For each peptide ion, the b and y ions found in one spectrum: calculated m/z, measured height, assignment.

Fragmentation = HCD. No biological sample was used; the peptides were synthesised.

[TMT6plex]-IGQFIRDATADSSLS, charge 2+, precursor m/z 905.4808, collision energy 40
219.134 -- 11 <y2>
343.254 -- 38 <b1>
400.276 -- 14 <b2>
528.334 -- 39 <b3>
530.311 -- 42 <b7 2+>
565.830 -- 4 <b8 2+>
568.283 -- 2 <y11 2+>
616.353 -- 10 <b9 2+>
651.872 -- 9 <b10 2+>
675.403 -- 52 <b4>
709.385 -- 100 <b11 2+>
752.901 -- 15 <b12 2+>
788.487 -- 26 <b5>
796.418 -- 13 <b13 2+>
852.960 -- 2 <b14 2+>
944.588 -- 1 <b6>
1022.475 -- 2 <y10>
1059.615 -- 3 <b7>
1135.559 -- 2 <y11>
1282.627 -- 2 <y12>
1302.737 -- 1 <b10>
1417.764 -- 6 <b11>
1467.707 -- 6 <y14>

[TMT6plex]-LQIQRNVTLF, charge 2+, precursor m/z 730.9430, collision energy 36
166.086 -- 27 <y1>
279.170 -- 20 <y2>
343.254 -- 100 <b1>
434.782 -- 31 <b5 2+>
471.313 -- 71 <b2>
491.803 -- 41 <b6 2+>
541.338 -- 21 <b7 2+>
584.397 -- 61 <b3>
591.861 -- 73 <b8 2+>
648.404 -- 49 <b9 2+>
712.456 -- 64 <b4>
749.430 -- 18 <y6>
877.489 -- 20 <y7>
982.600 -- 16 <b6>
990.573 -- 28 <y8>
1118.632 -- 66 <y9>
1182.716 -- 9 <b8>

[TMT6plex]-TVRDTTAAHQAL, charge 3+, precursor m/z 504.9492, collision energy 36
132.102 -- 8 <y1>
203.139 -- 4 <y2>
293.697 -- 2 <b3 2+>
331.198 -- 2 <y3>
351.211 -- 5 <b4 2+>
452.258 -- 3 <b6 2+>
487.777 -- 19 <b7 2+>
523.296 -- 100 <b8 2+>
591.815 -- 77 <y11 2+>
655.854 -- 4 <b10 2+>
974.547 -- 2 <b7>
1045.584 -- 17 <b8>

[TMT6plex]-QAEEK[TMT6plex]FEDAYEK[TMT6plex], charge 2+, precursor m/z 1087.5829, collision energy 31
358.229 -- 17 <b1>
376.276 -- 44 <y1>
429.266 -- 10 <b2>
505.318 -- 16 <y2>
558.308 -- 16 <b3>
660.864 -- 3 <b7 2+>
668.382 -- 13 <y3>
687.351 -- 14 <b4>
718.377 -- 19 <b8 2+>
739.419 -- 100 <y4>
744.411 -- 17 <y8 2+>
753.896 -- 5 <b9 2+>
808.932 -- 16 <y9 2+>
835.427 -- 8 <b10 2+>
854.446 -- 20 <y5>
873.454 -- 4 <y10 2+>
899.949 -- 12 <b11 2+>
908.972 -- 16 <y11 2+>
983.488 -- 9 <y6>
1044.609 -- 13 <b5>
1130.557 -- 15 <y7>
1191.677 -- 9 <b6>
1320.720 -- 14 <b7>
1435.747 -- 70 <b8>
1487.815 -- 8 <y8>
1506.784 -- 8 <b9>
1616.857 -- 4 <y9>
1669.847 -- 7 <b10>
1745.900 -- 4 <y10>
1798.890 -- 11 <b11>
1816.937 -- 6 <y11>

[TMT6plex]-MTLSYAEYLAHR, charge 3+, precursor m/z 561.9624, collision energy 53
156.593 -- 2 <y2 2+>
175.119 -- 68 <y1>
192.111 -- 2 <y3 2+>
312.178 -- 11 <y2>
361.211 -- 79 <b1>
383.215 -- 23 <y3>
462.258 -- 100 <b2>
496.299 -- 15 <y4>
575.342 -- 50 <b3>
659.362 -- 10 <y5>
662.374 -- 44 <b4>
788.405 -- 5 <y6>
825.438 -- 7 <b5>
859.442 -- 3 <y7>
896.475 -- 3 <b6>

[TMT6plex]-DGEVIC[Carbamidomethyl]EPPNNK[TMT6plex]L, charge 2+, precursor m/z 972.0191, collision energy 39
345.197 -- 37 <b1>
402.219 -- 12 <b2>
456.279 -- 4 <y6 2+>
489.360 -- 14 <y2>
531.261 -- 100 <b3>
603.403 -- 9 <y3>
630.330 -- 58 <b4>
717.446 -- 5 <y4>
743.414 -- 32 <b5>
814.498 -- 24 <y5>
903.444 -- 17 <b6>
911.551 -- 57 <y6>
1032.487 -- 18 <b7>
1040.594 -- 2 <y7>
1129.540 -- 3 <b8>
1200.624 -- 5 <y8>

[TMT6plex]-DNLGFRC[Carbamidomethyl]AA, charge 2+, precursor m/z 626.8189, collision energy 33
161.092 -- 17 <y2>
321.123 -- 28 <y3>
345.197 -- 99 <b1>
459.240 -- 49 <b2>
466.761 -- 97 <b6 2+>
477.224 -- 9 <y4>
546.777 -- 31 <b7 2+>
572.324 -- 56 <b3>
582.295 -- 29 <b8 2+>
624.292 -- 7 <y5>
629.346 -- 100 <b4>
681.314 -- 30 <y6>
776.414 -- 42 <b5>
794.398 -- 21 <y7>
908.441 -- 77 <y8>
932.515 -- 3 <b6>

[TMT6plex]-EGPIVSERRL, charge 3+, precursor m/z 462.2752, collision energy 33
132.102 -- 4 <y1>
222.656 -- 44 <y3 2+>
287.177 -- 3 <y4 2+>
288.203 -- 4 <y2>
330.693 -- 3 <y5 2+>
359.213 -- 10 <b1>
380.227 -- 3 <y6 2+>
416.234 -- 100 <b2>
444.304 -- 3 <y3>
485.296 -- 3 <y8 2+>
513.287 -- 9 <b3>
513.806 -- 32 <y9 2+>
549.311 -- 8 <b8 2+>
626.371 -- 68 <b4>
627.362 -- 17 <b9 2+>
660.379 -- 4 <y5>
725.440 -- 6 <b5>
759.447 -- 3 <y6>
812.472 -- 3 <b6>
941.514 -- 9 <b7>